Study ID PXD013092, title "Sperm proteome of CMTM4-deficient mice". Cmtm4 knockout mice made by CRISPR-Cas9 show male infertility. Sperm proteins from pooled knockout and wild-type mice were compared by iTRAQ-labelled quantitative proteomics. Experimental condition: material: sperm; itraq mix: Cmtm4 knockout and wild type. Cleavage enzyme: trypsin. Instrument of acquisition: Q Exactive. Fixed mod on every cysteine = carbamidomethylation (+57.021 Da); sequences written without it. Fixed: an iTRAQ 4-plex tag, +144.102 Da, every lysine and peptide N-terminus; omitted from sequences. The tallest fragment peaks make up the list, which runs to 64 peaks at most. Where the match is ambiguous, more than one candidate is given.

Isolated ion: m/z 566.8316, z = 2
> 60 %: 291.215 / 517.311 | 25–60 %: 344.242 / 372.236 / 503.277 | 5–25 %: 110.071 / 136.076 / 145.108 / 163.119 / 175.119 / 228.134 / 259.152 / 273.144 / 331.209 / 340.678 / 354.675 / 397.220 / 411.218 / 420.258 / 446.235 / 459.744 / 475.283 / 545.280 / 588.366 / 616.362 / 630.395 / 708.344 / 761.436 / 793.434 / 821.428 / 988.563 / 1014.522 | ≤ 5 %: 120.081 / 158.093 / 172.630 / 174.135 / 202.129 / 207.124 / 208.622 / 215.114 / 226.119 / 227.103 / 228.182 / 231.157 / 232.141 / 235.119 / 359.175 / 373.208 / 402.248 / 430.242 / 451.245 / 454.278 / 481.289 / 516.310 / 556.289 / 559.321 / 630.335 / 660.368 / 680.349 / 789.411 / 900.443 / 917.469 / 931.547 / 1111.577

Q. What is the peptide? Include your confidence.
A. GGIMLPEK (prob. 90%)

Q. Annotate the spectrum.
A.
y3	517.311
y1	291.215
b4	503.277
b3	372.236
a3	344.242
b2	259.152
y4	630.395
b5	616.362
y5	761.436
a4	475.283
intact tag	145.108
y2	420.258
a5	588.366
y2-H2O	402.248
b1	202.129
a1	174.135
y7	931.547
internal-PE	227.103
a2	231.157

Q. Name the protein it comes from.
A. 10 kDa heat shock protein, mitochondrial (Hspe1, Q64433), residues 29 to 36 (shared; other genes: 1).